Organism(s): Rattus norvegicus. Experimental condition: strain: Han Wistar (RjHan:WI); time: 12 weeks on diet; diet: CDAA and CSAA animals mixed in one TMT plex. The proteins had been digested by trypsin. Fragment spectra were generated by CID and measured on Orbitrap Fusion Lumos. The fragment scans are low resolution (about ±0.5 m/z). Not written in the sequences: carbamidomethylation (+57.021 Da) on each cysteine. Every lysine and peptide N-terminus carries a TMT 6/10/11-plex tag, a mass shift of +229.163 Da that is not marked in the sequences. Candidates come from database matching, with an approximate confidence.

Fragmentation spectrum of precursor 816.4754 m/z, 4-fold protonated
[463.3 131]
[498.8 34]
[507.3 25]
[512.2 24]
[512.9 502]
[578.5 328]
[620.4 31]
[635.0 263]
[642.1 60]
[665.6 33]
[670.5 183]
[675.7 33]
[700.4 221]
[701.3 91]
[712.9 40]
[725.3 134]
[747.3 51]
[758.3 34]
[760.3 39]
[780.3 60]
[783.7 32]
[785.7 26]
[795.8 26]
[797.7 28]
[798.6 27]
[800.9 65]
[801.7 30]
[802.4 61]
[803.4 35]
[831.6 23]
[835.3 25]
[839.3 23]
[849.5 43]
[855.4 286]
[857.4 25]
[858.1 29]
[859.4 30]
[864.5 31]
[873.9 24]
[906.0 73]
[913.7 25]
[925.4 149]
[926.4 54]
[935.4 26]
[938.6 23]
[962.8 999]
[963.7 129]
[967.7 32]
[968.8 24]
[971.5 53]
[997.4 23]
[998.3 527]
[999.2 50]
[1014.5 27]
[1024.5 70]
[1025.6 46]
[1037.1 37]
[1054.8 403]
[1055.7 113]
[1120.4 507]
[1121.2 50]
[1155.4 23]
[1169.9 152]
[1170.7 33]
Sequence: INQDPQVMLAPLISIALKVSQLQER
How sure: 99%
Chemical formula: C140[13C]8H254N36[15N]2O41S; Calculated mass: 3261.8888 Da; Matched intensity: 74%; Backbone bonds with an ion: 9 of 24; Protein match: Phosphoglucomutase-1 (Pgm1, P38652); Location: 528-552
What each peak is: 463.3 -> b6²⁺; 512.9 -> b7²⁺; 578.5 -> b8²⁺; 635.0 -> b9²⁺; 670.5 -> b10²⁺; 700.4 -> b4; 701.3 -> b4 isotope; 760.3 -> y6; 800.9 -> y12²⁺; 855.4 -> y21³⁺; 859.4 -> y7; 925.4 -> b6; 926.4 -> b6 isotope; 962.8 -> y15²⁺; 998.3 -> y16²⁺; 1024.5 -> b7; 1025.6 -> b7 isotope; 1054.8 -> y17²⁺; 1120.4 -> y18²⁺; 1169.9 -> y19²⁺